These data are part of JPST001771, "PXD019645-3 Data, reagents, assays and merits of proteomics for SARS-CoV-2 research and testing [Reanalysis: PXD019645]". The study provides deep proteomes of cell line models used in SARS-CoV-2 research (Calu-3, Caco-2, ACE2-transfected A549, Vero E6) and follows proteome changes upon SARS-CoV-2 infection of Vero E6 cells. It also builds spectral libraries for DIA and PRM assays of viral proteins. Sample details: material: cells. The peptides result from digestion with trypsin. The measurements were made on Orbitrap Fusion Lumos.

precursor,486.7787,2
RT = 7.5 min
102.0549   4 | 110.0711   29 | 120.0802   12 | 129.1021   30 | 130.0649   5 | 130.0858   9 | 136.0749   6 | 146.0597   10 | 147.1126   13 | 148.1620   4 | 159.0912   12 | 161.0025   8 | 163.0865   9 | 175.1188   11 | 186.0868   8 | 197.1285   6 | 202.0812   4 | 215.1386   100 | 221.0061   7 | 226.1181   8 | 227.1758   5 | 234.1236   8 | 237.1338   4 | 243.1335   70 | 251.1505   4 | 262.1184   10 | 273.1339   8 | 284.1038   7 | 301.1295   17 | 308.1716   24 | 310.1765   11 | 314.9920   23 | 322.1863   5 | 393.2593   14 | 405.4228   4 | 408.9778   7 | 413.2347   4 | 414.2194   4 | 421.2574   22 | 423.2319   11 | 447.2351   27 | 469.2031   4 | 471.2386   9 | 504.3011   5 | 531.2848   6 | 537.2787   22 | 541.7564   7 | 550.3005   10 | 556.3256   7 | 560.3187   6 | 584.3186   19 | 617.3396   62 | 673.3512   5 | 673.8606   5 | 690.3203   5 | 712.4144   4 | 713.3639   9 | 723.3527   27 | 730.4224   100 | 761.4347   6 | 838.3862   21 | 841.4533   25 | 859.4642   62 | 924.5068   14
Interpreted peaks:
- y1, 147.1126
- y2, 310.1765
- y3, 447.2351
- y4, 560.3187
- y5, 617.3396
- y6, 730.4224
- y7, 859.4642
- b2, 243.1335
- b4, 413.2347
- y1-H2O, 129.1021
- y1-NH3, 130.0858
- y7-H2O, 841.4533
- a2, 215.1386
- int LH, 251.1505
- int HY-CO, 273.1339
- int HY, 301.1295
- int GLH, 308.1716
- int IGLH, 421.2574
- imm(E), 102.0549
- imm(H), 110.0711
- imm(Y), 136.0749
Top candidate: IEIGLHYK 99%
Mods: none; Molecular formula: C46H73N11O12; Calculated monoisotopic mass: 971.5440 Da; Bonds covered: 7 of 7; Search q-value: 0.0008; Order not shown by the fragments: none